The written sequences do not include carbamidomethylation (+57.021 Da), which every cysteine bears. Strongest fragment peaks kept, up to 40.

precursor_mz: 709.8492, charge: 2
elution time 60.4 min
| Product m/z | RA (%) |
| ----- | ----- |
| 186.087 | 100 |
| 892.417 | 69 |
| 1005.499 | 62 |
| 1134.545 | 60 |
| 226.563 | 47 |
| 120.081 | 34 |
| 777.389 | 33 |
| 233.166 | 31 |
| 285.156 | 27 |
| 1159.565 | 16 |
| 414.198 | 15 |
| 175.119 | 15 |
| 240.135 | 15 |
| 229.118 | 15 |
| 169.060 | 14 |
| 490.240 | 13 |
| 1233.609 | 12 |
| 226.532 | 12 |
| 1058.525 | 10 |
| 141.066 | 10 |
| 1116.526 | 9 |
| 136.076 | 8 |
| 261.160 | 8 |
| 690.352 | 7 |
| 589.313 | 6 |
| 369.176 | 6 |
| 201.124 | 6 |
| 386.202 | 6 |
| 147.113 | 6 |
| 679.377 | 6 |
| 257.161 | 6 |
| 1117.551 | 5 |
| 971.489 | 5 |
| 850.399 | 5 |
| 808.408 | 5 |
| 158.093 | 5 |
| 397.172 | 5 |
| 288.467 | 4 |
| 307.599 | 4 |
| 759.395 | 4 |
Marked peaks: y1 at 175.119; y3 at 490.240; y4 at 589.313; y5 at 690.352; y6 at 777.389; y7 at 892.417; y8 at 1005.499; y9 at 1134.545; y10 at 1233.609; b2 at 186.087; b3 at 285.156; b4 at 414.198; y9-H2O at 1116.526; b2-NH3 at 169.060; b4-NH3 at 397.172; a2 at 158.093; a3 at 257.161; a4 at 386.202; internal TV at 201.124; internal VE at 229.118
Call: ANVEIDSTVWER
Certainty: 99%
Close rivals: none found
Molecular formula: C61H95N17O22; Theoretical neutral mass: 1417.6838 Da; Precursor mass error: +0.1 ppm; Share of listed intensity explained: 67%; Bonds covered: 9 of 11; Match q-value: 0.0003; Organism: Fervidobacterium pennivorans; Measured neutral mass: 1417.684 Da

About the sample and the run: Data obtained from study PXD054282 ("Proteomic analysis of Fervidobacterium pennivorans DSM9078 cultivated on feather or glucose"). The sample under study is from Fervidobacterium pennivorans DSM 9078. The sample: strain: DSM 9078; genome: CP003260. Proteins were subjected to digestion with trypsin. Acquired on Orbitrap Exploris 480.